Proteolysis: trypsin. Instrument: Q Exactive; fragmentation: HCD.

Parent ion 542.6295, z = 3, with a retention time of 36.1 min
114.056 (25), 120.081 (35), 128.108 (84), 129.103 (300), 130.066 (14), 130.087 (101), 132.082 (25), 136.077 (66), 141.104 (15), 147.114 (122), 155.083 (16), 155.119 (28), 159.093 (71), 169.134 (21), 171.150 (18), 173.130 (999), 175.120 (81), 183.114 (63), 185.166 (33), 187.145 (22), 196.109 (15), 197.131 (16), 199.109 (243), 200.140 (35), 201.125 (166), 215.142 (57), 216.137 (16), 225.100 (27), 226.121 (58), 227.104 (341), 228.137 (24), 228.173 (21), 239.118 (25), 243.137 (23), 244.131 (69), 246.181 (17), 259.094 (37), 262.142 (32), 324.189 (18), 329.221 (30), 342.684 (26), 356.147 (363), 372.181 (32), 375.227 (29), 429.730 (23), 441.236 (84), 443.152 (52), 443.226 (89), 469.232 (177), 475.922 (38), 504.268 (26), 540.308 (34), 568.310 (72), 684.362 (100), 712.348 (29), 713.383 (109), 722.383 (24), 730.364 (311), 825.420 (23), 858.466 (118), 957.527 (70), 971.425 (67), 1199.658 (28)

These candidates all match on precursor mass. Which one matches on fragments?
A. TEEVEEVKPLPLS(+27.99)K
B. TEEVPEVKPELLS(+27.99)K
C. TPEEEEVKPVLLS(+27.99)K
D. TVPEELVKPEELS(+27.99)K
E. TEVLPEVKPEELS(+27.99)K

Result: D, TVPEELVKPEELS(+27.99)K. Matched b and y ion counts: 3 for A, 3 for B, 4 for C, 11 for D and 9 for E.

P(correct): 0.90
Explained peaks:
mz,ion
147.114,y1
262.142,y2
375.227,y3
504.268,y4
730.364,y6
858.466,y7
429.730,y7^2
957.527,y8
1199.658,y10
713.383,y12^2
475.922,y12^3
201.125,b2
129.103,y1-H2O
130.087,y1-NH3
244.131,y2-H2O
712.348,y6-H2O
183.114,b2-H2O
173.130,a2
169.134,VP-CO internal
197.131,VP internal
199.109,PE-CO internal
215.142,EL-CO internal
227.104,PE internal
228.173,VK internal
243.137,EL internal
259.094,EE internal
356.147,PEE internal
372.181,EEL internal
469.232,PEEL internal